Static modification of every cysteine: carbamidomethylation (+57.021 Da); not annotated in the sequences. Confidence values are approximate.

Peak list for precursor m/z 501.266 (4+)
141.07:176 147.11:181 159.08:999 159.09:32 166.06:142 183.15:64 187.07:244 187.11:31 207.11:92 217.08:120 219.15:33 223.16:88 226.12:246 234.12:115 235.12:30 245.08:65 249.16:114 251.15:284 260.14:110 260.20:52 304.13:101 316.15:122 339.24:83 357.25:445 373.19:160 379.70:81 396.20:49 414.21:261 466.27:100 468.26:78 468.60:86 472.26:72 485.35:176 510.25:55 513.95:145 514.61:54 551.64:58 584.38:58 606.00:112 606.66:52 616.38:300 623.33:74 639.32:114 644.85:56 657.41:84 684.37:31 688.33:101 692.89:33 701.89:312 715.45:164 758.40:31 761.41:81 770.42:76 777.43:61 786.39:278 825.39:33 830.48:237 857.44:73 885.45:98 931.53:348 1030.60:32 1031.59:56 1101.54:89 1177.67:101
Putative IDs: {"DAYIHPQFVTDVMKPLK": "confident"}
Modifications: none
Share of listed intensity explained: 73%
Backbone bonds with an ion: 14 of 16
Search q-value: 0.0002
Residues whose order the peaks leave open: D1-A2, P6-Q7
Explained peaks: 147.11 y1 | 159.08 a2 | 187.07 b2 | 217.08 int(TD) | 223.16 int(IH-CO) | 226.12 int(PQ) | 235.12 int(HP) | 251.15 int(IH) | 260.14 int(MK) | 260.20 y2 | 316.15 int(VTD) | 339.24 y3-H2O | 357.25 y3 | 373.19 int(PQF) | 414.21 int(YIH) | 466.27 y8^2+ | 468.26 y12^3+ | 468.60 y12^3+ 13C | 472.26 int(PQFV) | 485.35 y4 | 510.25 int(HPQF) | 513.95 y13^3+ | 551.64 y14^3+ | 606.00 y15^3+ | 616.38 y5 | 644.85 y11-NH3^2+ | 688.33 int(PQFVTD) | 692.89 y12-H2O^2+ | 701.89 y12^2+ | 715.45 y6 | 761.41 y13-H2O^2+ | 770.42 y13^2+ | 825.39 b7 | 830.48 y7 | 931.53 y8 | 1030.60 y9 | 1177.67 y10

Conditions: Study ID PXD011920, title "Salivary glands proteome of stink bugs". Conditions of this sample: material: salivary glands (mature females); extract: soluble protein, trypsin digest. The proteins had been digested by trypsin. Recorded on Q Exactive Plus.